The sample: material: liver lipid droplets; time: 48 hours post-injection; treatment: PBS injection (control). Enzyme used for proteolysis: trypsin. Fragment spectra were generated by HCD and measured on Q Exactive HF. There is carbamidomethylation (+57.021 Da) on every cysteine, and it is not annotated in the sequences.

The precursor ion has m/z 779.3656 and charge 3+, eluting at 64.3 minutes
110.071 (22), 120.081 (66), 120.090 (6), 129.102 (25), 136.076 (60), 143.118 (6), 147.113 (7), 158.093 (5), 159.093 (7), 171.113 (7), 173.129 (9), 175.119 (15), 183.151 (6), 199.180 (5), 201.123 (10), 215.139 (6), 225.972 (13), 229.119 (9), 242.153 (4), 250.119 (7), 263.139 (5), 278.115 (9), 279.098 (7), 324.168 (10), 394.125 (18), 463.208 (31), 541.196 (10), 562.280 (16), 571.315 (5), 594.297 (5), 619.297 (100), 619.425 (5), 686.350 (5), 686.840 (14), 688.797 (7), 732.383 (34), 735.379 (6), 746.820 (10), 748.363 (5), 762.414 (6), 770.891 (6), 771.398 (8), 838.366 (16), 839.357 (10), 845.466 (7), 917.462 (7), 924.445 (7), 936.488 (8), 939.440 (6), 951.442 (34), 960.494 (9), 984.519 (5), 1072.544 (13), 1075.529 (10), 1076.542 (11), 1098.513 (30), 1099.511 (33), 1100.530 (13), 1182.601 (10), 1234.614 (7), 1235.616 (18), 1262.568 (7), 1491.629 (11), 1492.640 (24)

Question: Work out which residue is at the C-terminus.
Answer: That is arginine (R).

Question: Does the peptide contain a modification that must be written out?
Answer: Modifications to report: none.

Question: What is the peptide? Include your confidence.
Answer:
  LEVHDEDIFYDDLLGVCQR (prob. 0.99)

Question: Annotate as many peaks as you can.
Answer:
- 110.071: H immonium
- 120.081: F immonium
- 136.076: Y immonium
- 143.118: internal LG-CO
- 158.093: y1-NH3
- 171.113: internal LG
- 175.119: y1
- 201.123: internal EV-CO
- 215.139: a2
- 229.119: internal EV
- 279.098: internal YD
- 394.125: internal YDD
- 463.208: y3
- 541.196: internal FYDD
- 562.280: y4
- 619.297: y5
- 688.797: b11²⁺
- 732.383: y6
- 838.366: b7
- 845.466: y7
- 951.442: b8
- 960.494: y8
- 1075.529: y9
- 1076.542: y9 isotope
- 1098.513: b9
- 1099.511: b9 isotope
- 1491.629: b12

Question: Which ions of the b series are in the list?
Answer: b7, b8, b9, b11 and b12.

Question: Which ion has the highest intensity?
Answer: The peak at m/z 619.297 comes from y5, that is, the last 5 residues (GVCQR), charge 1+.